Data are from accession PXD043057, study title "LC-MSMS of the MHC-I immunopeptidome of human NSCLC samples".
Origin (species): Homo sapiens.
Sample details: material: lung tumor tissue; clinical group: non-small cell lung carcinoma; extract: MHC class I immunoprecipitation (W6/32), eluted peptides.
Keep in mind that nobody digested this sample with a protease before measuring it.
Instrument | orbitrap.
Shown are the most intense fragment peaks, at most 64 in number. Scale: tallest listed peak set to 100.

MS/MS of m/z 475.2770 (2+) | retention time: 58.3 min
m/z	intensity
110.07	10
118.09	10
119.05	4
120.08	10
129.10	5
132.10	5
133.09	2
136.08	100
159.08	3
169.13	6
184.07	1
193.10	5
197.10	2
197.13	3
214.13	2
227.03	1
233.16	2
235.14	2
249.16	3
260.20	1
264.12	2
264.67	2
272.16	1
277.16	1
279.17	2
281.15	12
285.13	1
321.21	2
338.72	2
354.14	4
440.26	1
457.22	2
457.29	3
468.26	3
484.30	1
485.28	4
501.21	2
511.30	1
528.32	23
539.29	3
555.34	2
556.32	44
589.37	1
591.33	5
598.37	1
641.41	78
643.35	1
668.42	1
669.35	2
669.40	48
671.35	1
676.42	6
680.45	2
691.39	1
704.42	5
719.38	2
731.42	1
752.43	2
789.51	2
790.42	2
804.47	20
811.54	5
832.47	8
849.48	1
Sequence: GRTGLALYV [0.95]
Calculated mass: 948.5393 Da | Error: +0.2 ppm | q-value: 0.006 | Protein's organism: Homo sapiens | Observed mass: 948.539 Da | Residues whose order the peaks leave open: G1-R2, T3-L5
Explained peaks: 118.09 (y1) | 281.15 (y2) | 214.13 (b2) | 485.28 (b5) | 556.32 (b6) | 669.40 (b7) | 832.47 (b8) | 197.10 (b2-NH3) | 468.26 (b5-NH3) | 539.29 (b6-NH3) | 457.29 (a5) | 528.32 (a6) | 641.41 (a7) | 804.47 (a8) | 159.08 (internal TG) | 249.16 (internal LY-CO) | 272.16 (internal TGL) | 277.16 (internal LY) | 136.08 (imm(Y))